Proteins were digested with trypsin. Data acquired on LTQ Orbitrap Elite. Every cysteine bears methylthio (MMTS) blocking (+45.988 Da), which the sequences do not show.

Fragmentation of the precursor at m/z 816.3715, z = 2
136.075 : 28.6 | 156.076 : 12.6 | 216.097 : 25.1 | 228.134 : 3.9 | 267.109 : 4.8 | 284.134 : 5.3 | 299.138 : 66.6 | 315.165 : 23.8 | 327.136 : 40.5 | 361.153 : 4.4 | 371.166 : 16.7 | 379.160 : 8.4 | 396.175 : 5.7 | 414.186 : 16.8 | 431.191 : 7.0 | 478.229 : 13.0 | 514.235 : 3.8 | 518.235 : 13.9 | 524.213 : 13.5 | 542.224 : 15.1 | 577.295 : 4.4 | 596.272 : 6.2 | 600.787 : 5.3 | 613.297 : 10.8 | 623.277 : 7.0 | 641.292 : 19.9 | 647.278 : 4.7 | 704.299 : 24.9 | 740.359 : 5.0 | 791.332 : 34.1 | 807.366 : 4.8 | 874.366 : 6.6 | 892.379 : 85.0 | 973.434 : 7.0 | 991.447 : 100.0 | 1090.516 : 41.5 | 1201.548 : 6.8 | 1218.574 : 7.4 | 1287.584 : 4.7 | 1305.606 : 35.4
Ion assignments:
156.076	y1
284.134	y2
371.166	y3
518.235	y4
647.278	y5
704.299	y6
791.332	y7
892.379	y8
991.447	y9
1090.516	y10
1218.574	y11
1305.606	y12
327.136	b2
542.224	b4
641.292	b5
740.359	b6
267.109	y2-17
874.366	y8-18
973.434	y9-18
1201.548	y11-17
600.787	y11-18(2+)
1287.584	y12-18
524.213	b4-18
623.277	b5-18
299.138	a2
613.297	a5
807.366	p-18(2+)
216.097	int(SQ)
228.134	int(QV)
315.165	int(SQV)
361.153	int(YSQ-18)
379.160	int(YSQ)
478.229	int(YSQV)
136.075	imm. Y
Rank 1: YYSQVVTSGEFSQH (firm)
Formula: C73H102N18O25
Calculated mass: 1630.7264 Da
Precursor mass error: +1.3 ppm
Matched intensity: 94%
Bonds covered: 12 of 13
Cleavage: one end was not made by the enzyme
Residues whose order the peaks leave open: none